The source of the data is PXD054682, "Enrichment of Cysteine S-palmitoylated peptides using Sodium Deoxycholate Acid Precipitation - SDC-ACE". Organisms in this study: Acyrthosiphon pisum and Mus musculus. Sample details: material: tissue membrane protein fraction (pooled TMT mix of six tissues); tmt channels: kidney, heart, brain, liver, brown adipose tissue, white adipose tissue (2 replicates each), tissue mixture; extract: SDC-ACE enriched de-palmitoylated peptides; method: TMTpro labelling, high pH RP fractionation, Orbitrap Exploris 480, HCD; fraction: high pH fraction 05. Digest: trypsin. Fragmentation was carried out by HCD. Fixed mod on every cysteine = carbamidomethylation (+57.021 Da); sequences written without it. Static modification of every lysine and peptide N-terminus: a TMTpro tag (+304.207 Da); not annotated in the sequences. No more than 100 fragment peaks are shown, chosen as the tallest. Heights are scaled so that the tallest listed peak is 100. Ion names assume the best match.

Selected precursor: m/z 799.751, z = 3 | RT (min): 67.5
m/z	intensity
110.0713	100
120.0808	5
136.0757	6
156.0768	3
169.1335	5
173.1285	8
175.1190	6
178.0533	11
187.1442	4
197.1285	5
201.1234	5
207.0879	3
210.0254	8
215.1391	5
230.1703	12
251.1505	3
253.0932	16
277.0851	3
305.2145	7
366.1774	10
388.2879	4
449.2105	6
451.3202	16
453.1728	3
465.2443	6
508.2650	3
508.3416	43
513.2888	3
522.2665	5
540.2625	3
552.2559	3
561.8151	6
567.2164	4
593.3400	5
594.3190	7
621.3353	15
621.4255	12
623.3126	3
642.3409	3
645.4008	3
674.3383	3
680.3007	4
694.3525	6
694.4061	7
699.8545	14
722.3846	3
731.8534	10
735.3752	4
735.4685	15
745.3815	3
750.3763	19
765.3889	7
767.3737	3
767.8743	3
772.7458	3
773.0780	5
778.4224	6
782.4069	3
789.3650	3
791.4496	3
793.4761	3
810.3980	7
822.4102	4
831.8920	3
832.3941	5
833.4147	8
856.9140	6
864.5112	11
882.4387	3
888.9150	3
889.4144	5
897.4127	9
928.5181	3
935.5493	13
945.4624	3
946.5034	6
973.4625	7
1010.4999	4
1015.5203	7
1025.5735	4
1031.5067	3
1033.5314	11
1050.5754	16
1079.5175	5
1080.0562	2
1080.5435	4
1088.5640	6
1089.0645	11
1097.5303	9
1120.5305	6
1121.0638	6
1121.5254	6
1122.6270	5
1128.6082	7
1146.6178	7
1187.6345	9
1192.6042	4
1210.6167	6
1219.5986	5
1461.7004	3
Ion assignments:
- 110.0713: imm(H)
- 508.3416: y2
- 750.3763: b4
- 253.0932: int(HD)
- 1050.5754: y7
- 451.3202: y1
- 621.3353: b3
- 735.4685: y4
- 935.5493: y6
- 621.4255: y3
- 864.5112: y5
- 1033.5314: b7-CH4SO
- 366.1774: int(LHD)
- 731.8534: b10^2
- 1187.6345: y8
- 897.4127: b5
- 1097.5303: b7
- 833.4147: b5-CH4SO
- 173.1285: int(LS-CO)
- 305.2145: cleaved tag
- 594.3190: y8^2
- 1146.6178: b8-CH4SO
- 778.4224: prec-CH4SO^3
- 946.5034: b6-CH4SO
- 1210.6167: b8
- 465.2443: b1
- 593.3400: a3
- 889.4144: b13^2 13C
- 201.1234: int(LS)
- 832.3941: b12^2 13C
- 1079.5175: b7-H2O
- 522.2665: b2
- 1192.6042: b8-H2O
- 1010.4999: b6
- 945.4624: b14^2
- 888.9150: b13^2
- 251.1505: int(LH)
- 674.3383: b9^2
- 831.8920: b12^2
- 767.8743: b11^2 13C
- 277.0851: int(EM[Oxidation])
- 453.1728: int(HDAE)
- 767.3737: b11^2
- 722.3846: a4
First choice: CGVEM[Oxidation]LSLHDAENIGK
P(correct): 99%
Not ruled out: none close
Share of listed intensity explained: 63% | Protein's organism: Mus musculus | Order taken from the database: none